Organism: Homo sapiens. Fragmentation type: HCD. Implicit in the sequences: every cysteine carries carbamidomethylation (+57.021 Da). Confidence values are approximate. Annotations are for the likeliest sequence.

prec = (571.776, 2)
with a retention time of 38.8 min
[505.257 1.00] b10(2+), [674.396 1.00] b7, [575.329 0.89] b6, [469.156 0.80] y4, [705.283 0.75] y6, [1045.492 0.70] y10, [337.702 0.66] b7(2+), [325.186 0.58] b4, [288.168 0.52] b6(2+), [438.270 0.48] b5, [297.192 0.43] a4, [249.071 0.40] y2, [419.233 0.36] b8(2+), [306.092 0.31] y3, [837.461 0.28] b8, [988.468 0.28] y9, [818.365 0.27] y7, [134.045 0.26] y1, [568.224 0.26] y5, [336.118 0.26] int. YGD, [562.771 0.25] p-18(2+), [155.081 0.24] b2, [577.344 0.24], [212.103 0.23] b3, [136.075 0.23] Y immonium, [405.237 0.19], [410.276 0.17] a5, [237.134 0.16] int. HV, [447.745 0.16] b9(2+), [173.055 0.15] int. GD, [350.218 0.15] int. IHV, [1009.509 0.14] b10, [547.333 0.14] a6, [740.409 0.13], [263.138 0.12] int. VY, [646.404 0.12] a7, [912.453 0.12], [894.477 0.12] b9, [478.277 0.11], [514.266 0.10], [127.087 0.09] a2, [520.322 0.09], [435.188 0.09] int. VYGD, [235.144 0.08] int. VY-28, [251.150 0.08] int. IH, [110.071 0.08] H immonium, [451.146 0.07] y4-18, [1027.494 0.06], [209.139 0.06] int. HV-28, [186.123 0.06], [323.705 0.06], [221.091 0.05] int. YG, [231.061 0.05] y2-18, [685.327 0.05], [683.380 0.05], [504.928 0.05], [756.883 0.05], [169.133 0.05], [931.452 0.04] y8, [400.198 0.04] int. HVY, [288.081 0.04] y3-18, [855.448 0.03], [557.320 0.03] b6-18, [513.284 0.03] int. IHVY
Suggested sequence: PGGIIHVYGDD
ID confidence: 0.99
Modified residues: none
Chemical formula: C51H75N13O17
Calculated monoisotopic mass: 1141.5404 Da
Bonds covered: 10 of 10
Source protein: C-Jun-amino-terminal kinase-interacting protein 3 (MAPK8IP3, Q9UPT6)
Location: 1200-1210
Measured neutral mass: 1141.537 Da
Order not fixed by the main ion series: none